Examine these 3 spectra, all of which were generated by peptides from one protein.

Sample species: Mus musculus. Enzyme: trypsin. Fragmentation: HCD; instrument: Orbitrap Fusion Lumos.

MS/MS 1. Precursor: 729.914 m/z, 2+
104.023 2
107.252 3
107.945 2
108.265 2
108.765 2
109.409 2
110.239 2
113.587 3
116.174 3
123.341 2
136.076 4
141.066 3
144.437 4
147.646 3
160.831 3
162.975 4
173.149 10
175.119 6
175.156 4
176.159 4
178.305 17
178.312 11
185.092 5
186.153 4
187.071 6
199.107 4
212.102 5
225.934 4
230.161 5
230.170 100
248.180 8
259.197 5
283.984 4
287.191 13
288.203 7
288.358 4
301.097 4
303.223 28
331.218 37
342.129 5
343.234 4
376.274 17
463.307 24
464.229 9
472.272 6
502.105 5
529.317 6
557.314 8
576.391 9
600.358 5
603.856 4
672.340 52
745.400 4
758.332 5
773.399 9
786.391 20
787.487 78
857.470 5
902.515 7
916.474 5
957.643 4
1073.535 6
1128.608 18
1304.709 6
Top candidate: [+229.1629]-TPEDPNLSK[+229.1629] (firm, 99%)
Matched peaks:
212.102 PN internal
230.170 tag ion
303.223 a1
331.218 b1
342.129 PED internal
376.274 y1
463.307 y2
529.317 a3
557.314 b3
576.391 y3
672.340 b4
787.487 y5
902.515 y6
1128.608 y8

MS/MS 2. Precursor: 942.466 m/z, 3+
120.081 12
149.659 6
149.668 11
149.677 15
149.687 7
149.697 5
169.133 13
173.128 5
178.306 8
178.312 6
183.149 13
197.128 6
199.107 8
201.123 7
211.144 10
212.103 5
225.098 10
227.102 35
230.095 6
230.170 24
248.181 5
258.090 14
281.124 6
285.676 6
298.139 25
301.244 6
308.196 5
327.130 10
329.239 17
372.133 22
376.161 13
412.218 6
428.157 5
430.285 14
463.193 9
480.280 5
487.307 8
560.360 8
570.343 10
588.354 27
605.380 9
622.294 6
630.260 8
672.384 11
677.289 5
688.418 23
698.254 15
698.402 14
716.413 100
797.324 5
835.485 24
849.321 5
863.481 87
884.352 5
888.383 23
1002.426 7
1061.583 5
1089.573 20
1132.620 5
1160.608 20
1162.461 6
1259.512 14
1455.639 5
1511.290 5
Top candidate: [+229.1629]-VTGTQFPEAPLPVPC[+57.0215]NPNDVSHGY (firm, 99%)
Matched peaks:
120.081 imm(F)
169.133 PV-CO internal
183.149 PL-CO internal
197.128 PV internal
199.107 PE-CO internal
211.144 PL internal
212.103 NP internal
225.098 SH internal
227.102 PE internal
230.095 PC[+57.0215]-CO internal
230.170 tag ion
258.090 PC[+57.0215] internal
298.139 PEA internal
301.244 a1
308.196 PLP internal
327.130 PND internal
329.239 b1
372.133 PC[+57.0215]N internal
376.161 y3
430.285 b2
463.193 y4
487.307 b3
560.360 a4
570.343 b4-H2O
588.354 b4
630.260 y11++
677.289 y6
688.418 a5
698.254 PC[+57.0215]NPND internal
698.402 b5-H2O
716.413 b5
835.485 a6
863.481 b6
888.383 y8
1002.426 y9
1061.583 a8
1089.573 b8
1132.620 a9
1160.608 b9
1162.461 y10
1259.512 y11
1455.639 y13

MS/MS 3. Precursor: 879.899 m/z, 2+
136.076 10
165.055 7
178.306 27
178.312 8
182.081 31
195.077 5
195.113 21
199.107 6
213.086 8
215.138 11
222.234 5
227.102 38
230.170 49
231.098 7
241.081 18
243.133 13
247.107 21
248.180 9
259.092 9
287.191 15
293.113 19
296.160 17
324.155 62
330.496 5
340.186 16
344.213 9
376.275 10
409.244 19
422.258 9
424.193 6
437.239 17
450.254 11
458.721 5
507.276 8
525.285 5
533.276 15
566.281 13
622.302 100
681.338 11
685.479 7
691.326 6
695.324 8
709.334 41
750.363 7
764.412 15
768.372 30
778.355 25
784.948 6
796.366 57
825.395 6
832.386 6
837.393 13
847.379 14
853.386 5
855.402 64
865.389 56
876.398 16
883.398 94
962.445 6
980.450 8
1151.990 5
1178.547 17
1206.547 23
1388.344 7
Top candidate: [+229.1629]-GYGDSSSPPEIEEY (firm, 99%)
Matched peaks:
136.076 imm(Y)
182.081 y1
195.113 PP internal
199.107 PE-CO internal
215.138 EI-CO internal
227.102 PE internal
230.170 tag ion
231.098 EE-CO internal
241.081 EE-H2O internal
243.133 EI internal
259.092 EE internal
287.191 b1
293.113 y2-H2O
324.155 PPE internal
340.186 PEI internal
422.258 a2
437.239 PPEI internal
450.254 b2
507.276 b3
566.281 PPEIE internal
622.302 b4
681.338 a5
691.326 b5-H2O
695.324 PPEIEE internal
709.334 b5
768.372 a6
778.355 b6-H2O
796.366 b6
855.402 a7
865.389 b7-H2O
876.398 y7
883.398 b7
962.445 b8-H2O
980.450 b8
1178.547 a10
1206.547 b10

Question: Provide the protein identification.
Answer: Bifunctional epoxide hydrolase 2 (Ephx2, P34914).

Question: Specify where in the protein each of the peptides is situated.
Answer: VTGTQFPEAPLPVPCNPNDVSHGY (216-239), GYGDSSSPPEIEEY (293-306), TPEDPNLSK (431-439).

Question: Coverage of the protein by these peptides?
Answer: They cover 47 of 554 residues (8%).